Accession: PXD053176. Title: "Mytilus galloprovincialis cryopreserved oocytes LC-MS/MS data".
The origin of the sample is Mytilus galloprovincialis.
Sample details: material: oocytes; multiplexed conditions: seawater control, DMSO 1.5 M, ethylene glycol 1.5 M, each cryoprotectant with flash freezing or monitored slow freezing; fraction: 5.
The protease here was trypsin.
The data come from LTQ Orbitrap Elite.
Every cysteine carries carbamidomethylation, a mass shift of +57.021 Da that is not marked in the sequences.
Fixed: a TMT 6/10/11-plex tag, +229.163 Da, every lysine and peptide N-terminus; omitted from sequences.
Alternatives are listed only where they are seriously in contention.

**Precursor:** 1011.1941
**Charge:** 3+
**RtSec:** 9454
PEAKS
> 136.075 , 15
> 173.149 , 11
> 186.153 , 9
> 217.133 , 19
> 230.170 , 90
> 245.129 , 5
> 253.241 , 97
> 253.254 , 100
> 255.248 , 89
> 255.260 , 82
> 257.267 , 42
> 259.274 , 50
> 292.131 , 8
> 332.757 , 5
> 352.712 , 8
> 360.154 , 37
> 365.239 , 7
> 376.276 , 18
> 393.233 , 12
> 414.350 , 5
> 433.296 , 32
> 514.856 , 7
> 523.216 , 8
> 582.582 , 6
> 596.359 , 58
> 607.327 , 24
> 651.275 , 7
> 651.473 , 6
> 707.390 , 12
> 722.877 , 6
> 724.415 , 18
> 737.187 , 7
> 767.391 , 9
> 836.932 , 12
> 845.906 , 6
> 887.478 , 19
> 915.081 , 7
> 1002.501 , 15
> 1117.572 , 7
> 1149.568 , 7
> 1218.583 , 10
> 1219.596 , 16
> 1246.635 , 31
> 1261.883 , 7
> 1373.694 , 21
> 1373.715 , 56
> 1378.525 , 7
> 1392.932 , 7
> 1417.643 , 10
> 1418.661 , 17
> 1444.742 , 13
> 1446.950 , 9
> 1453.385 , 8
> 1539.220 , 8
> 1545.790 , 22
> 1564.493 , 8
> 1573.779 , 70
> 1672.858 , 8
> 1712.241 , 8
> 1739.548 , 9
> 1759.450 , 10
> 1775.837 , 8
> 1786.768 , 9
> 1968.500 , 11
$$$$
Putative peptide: YVDKMYDAEVIPFDYQYGK 99%
PTMs: only the fixed ones
Error: -1.7 ppm
Intensity explained: 44%
Bonds covered: 14 of 18
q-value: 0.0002
Protein: Vitellogenin (MGAL_10B083961, A0A8B6F3S5)
Organism: Mytilus galloprovincialis
Measured neutral mass: 3030.560 Da
Marked peaks: 376.276: y1 | 433.296: y2 | 596.359: y3 | 724.415: y4 | 887.478: y5 | 1002.501: y6 | 1149.568: y7 | 1246.635: y8 | 393.233: b1 | 607.327: b3 | 1373.715: b7 | 1444.742: b8 | 722.877: b8^2 | 1573.779: b9 | 1672.858: b10 | 836.932: b10^2 | 707.390: y4-NH3 | 365.239: a1 | 1545.790: a9 | 360.154: int PFD | 523.216: int PFDY | 651.275: int PFDYQ | 767.391: int DKMY | 136.075: imm. Y | 230.170: whole tag